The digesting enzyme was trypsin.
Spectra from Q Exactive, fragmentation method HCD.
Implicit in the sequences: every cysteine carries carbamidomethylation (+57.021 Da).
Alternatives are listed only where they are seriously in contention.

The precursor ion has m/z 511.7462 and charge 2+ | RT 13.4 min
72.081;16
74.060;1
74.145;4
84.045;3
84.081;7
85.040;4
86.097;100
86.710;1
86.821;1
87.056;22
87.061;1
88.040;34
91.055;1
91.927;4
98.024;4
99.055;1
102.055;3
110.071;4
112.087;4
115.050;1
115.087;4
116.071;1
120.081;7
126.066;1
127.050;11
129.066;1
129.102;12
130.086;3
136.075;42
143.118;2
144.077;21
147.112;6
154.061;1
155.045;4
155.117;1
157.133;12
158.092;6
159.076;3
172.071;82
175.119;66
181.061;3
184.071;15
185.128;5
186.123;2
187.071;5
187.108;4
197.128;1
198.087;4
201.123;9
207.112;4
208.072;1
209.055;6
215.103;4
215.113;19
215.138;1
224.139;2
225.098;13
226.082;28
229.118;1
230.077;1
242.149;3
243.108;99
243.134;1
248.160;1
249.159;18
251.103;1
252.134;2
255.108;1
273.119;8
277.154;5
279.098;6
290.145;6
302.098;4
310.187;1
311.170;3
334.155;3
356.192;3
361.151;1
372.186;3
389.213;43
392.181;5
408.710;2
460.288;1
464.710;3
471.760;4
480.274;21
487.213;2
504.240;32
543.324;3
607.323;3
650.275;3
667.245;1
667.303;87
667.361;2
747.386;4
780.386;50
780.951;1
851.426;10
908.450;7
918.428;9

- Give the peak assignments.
  72.081	imm. V
86.097	imm. L/I
87.056	a1
88.040	imm. D
112.087	imm. R-NH3
129.066	internal GA
136.075	imm. Y
144.077	a2
154.061	b2-H2O
155.045	b2-NH3
157.133	internal AI-CO
158.092	y1-NH3
172.071	b2
175.119	y1
185.128	internal AI
187.108	internal DV-CO
215.103	internal DV
215.113	a3
225.098	b3-H2O
226.082	b3-NH3
242.149	internal GAI
243.108	b3
249.159	internal IY-CO
251.103	internal YD-CO
273.119	y2-NH3
277.154	internal IY
279.098	internal YD
290.145	y2
334.155	y5++
356.192	b4
372.186	y3-NH3
389.213	y3
392.181	internal IYD
487.213	y4-NH3
504.240	y4
650.275	y5-NH3
667.303	y5
780.386	y6
851.426	y7
908.450	y8

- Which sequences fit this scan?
  NGAIYDVDR (near certain, 99%)

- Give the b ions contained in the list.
  b2, b3 and b4.

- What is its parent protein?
  Type IV pilus assembly protein PilM (Cthe_0656, A3DD62, Acetivibrio thermocellus), residues 52 to 60.